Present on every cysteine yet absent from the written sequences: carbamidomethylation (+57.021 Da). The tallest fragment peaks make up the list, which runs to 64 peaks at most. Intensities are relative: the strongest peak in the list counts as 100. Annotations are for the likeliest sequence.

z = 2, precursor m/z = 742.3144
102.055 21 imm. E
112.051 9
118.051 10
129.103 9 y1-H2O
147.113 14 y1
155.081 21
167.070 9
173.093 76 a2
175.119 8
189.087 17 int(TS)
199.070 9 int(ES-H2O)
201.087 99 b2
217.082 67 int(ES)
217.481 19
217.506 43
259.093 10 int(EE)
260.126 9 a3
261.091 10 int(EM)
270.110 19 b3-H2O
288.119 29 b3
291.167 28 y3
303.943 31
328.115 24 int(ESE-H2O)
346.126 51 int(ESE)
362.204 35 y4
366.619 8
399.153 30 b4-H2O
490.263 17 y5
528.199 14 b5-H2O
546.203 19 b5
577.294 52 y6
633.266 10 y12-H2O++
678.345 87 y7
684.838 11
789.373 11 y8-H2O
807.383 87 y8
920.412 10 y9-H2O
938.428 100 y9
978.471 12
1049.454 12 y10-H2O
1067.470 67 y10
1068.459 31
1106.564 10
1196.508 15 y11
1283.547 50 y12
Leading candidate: AESEEMETSQAGSK
Probability correct: 99%
PTMs: none | Chemical formula: C57H94N16O28S | Precursor error: -0.1 ppm | Share of listed intensity explained: 83% | Backbone bonds with an ion: 11 of 13 | Source protein: Heat shock 70 kDa protein 4 (Hspa4, Q61316) | Protein positions: 546-559

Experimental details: Source organism: Mus musculus. Sample details: genotype: wild type; health: healthy. Digest: trypsin. Instrument = Q Exactive HF-X; fragmentation = HCD.